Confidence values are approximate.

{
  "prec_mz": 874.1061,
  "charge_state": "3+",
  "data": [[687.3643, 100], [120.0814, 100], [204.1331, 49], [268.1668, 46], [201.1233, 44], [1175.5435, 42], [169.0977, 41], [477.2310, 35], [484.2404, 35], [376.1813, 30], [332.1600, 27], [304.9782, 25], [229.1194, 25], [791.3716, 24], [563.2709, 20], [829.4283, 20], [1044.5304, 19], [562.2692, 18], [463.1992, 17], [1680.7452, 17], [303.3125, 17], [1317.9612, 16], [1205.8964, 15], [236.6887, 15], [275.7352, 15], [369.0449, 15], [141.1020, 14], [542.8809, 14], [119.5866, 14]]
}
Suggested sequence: DLPAYMVPAVFIQMDELPLTGN[Deamidated]GK
How sure: good
Alternative assignments: nothing close
Modifications: deamidation on N22
Elemental formula: C119H186N26O36S2
Calculated mass: 2619.2964 Da
Error: +0.0 ppm
Bond coverage: 7 of 23
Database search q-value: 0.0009
Protein match: Surfactin synthase subunit 1 (srfAA, P27206)
Order taken from the database: D1-L2, P3-Q13, D15-L17, P18-L19, G21-N22, G23-K24
Peaks accounted for: 120.0814 imm F, 141.1020 internal PA-CO, 169.0977 internal PA, 201.1233 a2, 204.1331 y2, 229.1194 b2, 268.1668 internal VPA, 332.1600 internal PAY, 376.1813 y4, 463.1992 internal PAYM, 477.2310 y5, 484.2404 internal PLTGN[Deamidated], 562.2692 internal PAYMV, 687.3643 y7, 1044.5304 y10, 1175.5435 y11

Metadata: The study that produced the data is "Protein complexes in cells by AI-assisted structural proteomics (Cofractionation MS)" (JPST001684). Biological source: Bacillus subtilis subsp. subtilis str. 168. Conditions of this sample: strain: 168. Peptides were generated by digestion with trypsin. The measurements were made on Q Exactive.